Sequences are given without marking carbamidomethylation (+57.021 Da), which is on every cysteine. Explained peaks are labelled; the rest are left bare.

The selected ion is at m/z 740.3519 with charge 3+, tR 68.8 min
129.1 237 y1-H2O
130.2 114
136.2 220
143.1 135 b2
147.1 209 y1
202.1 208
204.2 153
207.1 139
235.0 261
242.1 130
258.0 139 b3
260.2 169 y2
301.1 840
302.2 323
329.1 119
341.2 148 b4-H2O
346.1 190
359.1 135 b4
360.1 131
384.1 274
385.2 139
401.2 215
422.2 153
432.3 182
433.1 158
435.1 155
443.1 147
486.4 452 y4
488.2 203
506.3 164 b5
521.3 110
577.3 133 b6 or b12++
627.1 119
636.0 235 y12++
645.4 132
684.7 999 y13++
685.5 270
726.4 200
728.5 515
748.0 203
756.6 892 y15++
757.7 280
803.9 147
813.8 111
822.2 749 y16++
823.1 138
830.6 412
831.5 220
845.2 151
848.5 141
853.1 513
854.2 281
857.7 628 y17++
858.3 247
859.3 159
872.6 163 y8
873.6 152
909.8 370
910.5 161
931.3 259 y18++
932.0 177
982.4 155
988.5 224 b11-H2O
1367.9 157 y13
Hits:
1) AADTFAMGSPGFGHDLSAPELK [99%]
PTMs: none
Elemental formula: C98H147N25O32S
Calculated monoisotopic mass: 2218.0365 Da
Mass error: -1.2 ppm
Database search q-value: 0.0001
Precursor neutral mass: 2218.034 Da
Residues the ladder does not order: G8-S9, G11-H14, D15-A18, P19-E20

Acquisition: This one is from Methylorubrum extorquens PA1. Conditions of this sample: strain: PA1; material: bacterial cells. Cleavage enzyme: trypsin. Precursors were fragmented using HCD; instrument: Orbitrap Fusion. MS2 resolution: low (0.5 m/z tolerance).